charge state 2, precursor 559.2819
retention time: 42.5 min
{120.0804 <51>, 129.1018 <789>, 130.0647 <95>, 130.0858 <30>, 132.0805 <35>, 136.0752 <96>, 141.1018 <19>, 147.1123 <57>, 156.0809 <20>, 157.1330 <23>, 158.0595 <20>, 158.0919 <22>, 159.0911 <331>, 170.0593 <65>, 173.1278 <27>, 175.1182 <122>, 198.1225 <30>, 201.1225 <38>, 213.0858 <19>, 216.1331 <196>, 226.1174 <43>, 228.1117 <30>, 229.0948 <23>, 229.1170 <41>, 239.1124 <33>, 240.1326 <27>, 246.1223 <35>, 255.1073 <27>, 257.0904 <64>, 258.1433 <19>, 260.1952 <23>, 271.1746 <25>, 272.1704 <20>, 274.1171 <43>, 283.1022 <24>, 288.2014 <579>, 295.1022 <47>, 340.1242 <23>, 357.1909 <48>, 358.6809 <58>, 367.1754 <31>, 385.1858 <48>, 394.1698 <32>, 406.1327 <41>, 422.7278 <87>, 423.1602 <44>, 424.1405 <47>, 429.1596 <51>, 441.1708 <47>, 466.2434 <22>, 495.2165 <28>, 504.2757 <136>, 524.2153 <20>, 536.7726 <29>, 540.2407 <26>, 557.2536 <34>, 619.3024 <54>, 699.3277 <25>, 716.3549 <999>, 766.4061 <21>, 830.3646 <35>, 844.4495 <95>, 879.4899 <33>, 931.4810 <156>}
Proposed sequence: WSKPDTDLR (99%)
Theoretical neutral mass: 1116.5564 Da
Matched intensity: 59%
Bond coverage: 7 of 8
Protein: Titin (Ttn, A2ASS6)
Location: 28009-28017
Protein's organism: Mus musculus
Peptide ends: one end was not made by the enzyme
Ion assignments:
y1-NH3 158.09
imm(W) 159.09
y1 175.12
int(SK-H2O) 198.12
int(DL-CO) 201.12
int(PD) 213.09
int(SK) 216.13
int(DL) 229.12
a2 246.12
y2-NH3 271.17
b2 274.12
y2 288.20
y6(2+) 358.68
b3-NH3 385.19
y7(2+) 422.73
int(PDTD) 429.16
y8(2+) 466.24
y4 504.28
y5 619.30
y6-NH3 699.33
y6 716.35
b7 830.36
y7 844.45
y8 931.48

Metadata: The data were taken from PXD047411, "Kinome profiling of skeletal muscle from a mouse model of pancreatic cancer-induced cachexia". This one is from Mus musculus. Experimental condition: strain: C57BL/6J; material: quadriceps muscle; extract: multiplexed kinase inhibitor bead enrichment. Digestion protease: trypsin. Acquisition details: instrument Q Exactive HF, fragmentation HCD.